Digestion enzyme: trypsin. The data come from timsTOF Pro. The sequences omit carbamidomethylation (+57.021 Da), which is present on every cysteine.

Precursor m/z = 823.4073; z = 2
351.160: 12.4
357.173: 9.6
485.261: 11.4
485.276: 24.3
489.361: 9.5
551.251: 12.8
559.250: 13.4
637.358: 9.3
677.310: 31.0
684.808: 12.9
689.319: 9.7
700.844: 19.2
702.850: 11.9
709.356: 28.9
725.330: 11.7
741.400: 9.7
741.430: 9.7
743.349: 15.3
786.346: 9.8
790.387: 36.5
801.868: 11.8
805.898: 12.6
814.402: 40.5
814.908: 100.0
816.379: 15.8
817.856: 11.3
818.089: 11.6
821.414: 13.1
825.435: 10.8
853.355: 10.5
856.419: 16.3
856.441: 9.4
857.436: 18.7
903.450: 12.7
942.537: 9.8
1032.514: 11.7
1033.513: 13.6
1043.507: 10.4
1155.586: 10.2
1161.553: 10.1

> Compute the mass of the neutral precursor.
The value is 1644.800 Da, the product of (m/z − 1.00728) and 2.

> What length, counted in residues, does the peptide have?
Its length is 14 residues.

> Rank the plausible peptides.
EVQKEEILQGDETK, probability 0.99

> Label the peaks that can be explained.
357.17 [b3] | 485.26 [b8 2+] | 677.31 [y6] | 700.84 [y12-NH3 2+] | 709.36 [y12 2+] | 743.35 [b6] | 790.39 [y7] | 814.40 [p-H2O 2+] | 856.44 [b7] | 1032.51 [y9] | 1033.51 [y9 isotope] | 1161.55 [y10]

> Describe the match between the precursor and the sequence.
The calculated value is m/z 823.4176, and the resulting error is -12.5 ppm.

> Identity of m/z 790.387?
The m/z 790.387 peak is y7, meaning the last 7 residues (LQGDETK), charge 1+.

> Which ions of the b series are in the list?
b3, b6, b7 and b8.

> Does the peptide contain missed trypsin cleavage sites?
Uncut after K4; total 1.